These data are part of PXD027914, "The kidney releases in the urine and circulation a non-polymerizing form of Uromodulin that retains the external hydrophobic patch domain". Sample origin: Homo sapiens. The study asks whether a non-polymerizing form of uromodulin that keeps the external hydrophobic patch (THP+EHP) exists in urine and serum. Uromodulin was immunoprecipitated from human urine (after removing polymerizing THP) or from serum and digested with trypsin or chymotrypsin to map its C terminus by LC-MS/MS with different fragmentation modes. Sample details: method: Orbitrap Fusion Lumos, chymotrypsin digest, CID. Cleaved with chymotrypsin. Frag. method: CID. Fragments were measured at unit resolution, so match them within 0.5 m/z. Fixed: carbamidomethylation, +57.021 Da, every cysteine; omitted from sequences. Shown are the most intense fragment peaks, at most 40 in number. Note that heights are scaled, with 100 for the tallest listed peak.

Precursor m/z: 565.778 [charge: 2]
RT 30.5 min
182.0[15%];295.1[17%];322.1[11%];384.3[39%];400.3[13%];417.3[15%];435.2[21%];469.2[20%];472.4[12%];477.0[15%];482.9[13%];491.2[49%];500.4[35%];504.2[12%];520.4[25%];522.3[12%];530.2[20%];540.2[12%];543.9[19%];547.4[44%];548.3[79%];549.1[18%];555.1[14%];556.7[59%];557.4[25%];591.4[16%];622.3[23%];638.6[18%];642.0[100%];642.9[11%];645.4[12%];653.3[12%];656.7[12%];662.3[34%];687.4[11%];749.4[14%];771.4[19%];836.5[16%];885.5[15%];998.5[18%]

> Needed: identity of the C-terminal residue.
Leucine or isoleucine (L/I).

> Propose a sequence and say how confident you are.
NNKYAASSYL
How sure: 0.99

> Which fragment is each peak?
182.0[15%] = none;295.1[17%] = y(2);322.1[11%] = none;384.3[39%] = none;400.3[13%] = none;417.3[15%] = none;435.2[21%] = none;469.2[20%] = y(4);472.4[12%] = none;477.0[15%] = none;482.9[13%] = none;491.2[49%] = none;500.4[35%] = b(9)^2+;504.2[12%] = none;520.4[25%] = b(4);522.3[12%] = y(5)-H2O;530.2[20%] = none;540.2[12%] = y(5);543.9[19%] = none;547.4[44%] = none;548.3[79%] = none;549.1[18%] = none;555.1[14%] = none;556.7[59%] = parent-H2O^2+;557.4[25%] = none;591.4[16%] = b(5);622.3[23%] = none;638.6[18%] = none;642.0[100%] = none;642.9[11%] = none;645.4[12%] = b(6)-NH3;653.3[12%] = none;656.7[12%] = none;662.3[34%] = b(6);687.4[11%] = none;749.4[14%] = b(7);771.4[19%] = none;836.5[16%] = b(8);885.5[15%] = y(8)-NH3;998.5[18%] = y(9)-H2O